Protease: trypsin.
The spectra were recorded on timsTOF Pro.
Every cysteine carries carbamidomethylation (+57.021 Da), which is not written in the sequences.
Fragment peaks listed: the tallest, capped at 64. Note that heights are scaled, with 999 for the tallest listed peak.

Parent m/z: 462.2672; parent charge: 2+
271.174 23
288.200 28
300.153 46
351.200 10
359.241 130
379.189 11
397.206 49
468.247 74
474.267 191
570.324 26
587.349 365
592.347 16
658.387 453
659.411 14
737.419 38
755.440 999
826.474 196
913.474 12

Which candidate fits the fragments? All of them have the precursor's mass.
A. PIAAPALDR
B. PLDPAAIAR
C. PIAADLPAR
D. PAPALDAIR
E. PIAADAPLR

Answer: D
Ion types: b and y; matched: 2 for A, 2 for B, 2 for C, 7 for D and 3 for E.

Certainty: confident, 99%
Peak assignments:
mz,ion
288.200,y(2)
359.241,y(3)
474.267,y(4)
587.349,y(5)
658.387,y(6)
755.440,y(7)
826.474,y(8)
271.174,y(2)-17
570.324,y(5)-17
300.153,int. ALD
397.206,int. PALD
468.247,int. PALDA